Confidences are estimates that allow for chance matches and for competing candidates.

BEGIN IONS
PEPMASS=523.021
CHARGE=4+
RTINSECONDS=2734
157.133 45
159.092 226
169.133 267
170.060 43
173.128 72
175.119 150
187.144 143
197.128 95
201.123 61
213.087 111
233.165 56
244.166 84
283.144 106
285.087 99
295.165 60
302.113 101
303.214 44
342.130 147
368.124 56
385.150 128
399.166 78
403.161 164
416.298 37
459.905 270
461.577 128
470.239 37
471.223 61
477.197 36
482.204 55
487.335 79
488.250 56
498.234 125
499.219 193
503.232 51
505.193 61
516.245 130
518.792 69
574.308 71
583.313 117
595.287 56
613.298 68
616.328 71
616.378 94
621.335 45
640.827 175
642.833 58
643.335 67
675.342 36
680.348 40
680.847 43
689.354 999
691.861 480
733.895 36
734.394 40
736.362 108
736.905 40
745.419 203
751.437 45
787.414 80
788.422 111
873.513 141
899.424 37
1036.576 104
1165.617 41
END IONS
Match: WDTIPVPDEYKEEALKR (almost certain)
Chemical formula: C95H145N23O30; Calculated mass: 2088.0528 Da; Explained intensity: 63%; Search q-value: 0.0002; Precursor neutral mass: 2088.055 Da
Ion assignments:
159.09: W immonium
169.13: internal PV-CO
175.12: y1
197.13: internal PV
213.09: internal PD
302.11: b2
303.21: y2
342.13: internal PDE
385.15: b3-H2O
403.16: b3
416.30: y3
459.91: y11³⁺
487.34: y4
488.25: a4
498.23: b4-H2O
505.19: internal PDEY
516.25: b4
518.79: y8²⁺
574.31: y9-H2O²⁺
583.31: y9²⁺
595.29: b5-H2O
613.30: b5
616.38: y5
640.83: y10²⁺
680.35: y11-H2O²⁺
680.85: y11-NH3²⁺
689.35: y11²⁺
745.42: y6
787.41: y13²⁺
873.51: y7
1036.58: y8
1165.62: y9

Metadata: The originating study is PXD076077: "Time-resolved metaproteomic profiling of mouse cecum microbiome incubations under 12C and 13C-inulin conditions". The digesting enzyme was trypsin. The instrument in this experiment was Orbitrap Fusion; ions were fragmented by HCD.